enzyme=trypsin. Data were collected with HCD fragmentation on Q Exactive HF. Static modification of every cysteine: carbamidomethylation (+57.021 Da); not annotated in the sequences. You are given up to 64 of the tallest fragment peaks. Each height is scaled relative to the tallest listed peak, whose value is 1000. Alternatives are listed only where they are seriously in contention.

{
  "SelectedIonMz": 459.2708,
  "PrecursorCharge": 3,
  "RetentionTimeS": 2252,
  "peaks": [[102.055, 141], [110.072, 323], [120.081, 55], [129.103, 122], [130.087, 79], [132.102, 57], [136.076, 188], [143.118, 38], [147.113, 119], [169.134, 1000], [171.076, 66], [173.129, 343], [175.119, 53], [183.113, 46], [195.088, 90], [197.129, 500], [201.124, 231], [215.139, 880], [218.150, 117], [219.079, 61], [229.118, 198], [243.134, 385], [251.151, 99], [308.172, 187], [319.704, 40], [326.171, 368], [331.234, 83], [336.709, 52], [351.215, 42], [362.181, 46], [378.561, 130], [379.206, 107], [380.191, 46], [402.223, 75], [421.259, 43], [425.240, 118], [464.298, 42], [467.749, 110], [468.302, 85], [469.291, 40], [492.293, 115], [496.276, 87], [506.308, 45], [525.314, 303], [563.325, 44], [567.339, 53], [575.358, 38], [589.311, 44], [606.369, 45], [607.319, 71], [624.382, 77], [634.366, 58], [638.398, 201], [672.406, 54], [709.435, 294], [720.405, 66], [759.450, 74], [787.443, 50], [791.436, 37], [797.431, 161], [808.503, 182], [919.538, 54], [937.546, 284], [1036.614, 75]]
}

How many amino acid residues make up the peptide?
Number of residues: 13.

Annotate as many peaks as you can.
y1 +K 147.113; y2 +A 218.150; y3 +L 331.234; y5 +GH 525.314; y6 +L 638.398; y6 2+ 319.704; y7 +A 709.435; y8 +V 808.503; y9 +E 937.546; y10 +V 1036.614; y11 2+ +P 567.339; y11 3+ 378.561; b2 +IE 243.134; y1-H2O 129.103; y1-NH3 130.087; y2-NH3 201.124; y9-H2O 919.538; a2 215.139; int. PV-CO 169.134; int. GH 195.088; int. PV 197.129; int. VE 229.118; int. HL 251.151; int. LGH 308.172; int. EPV 326.171; int. ALGH 379.206; int. LGHL 421.259; int. PVEV 425.240; int. PVEVA 496.276; immonium E 102.055; immonium H 110.072

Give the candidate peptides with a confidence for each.
IEPVEVALGHLAK
Match confidence: near certain, 99%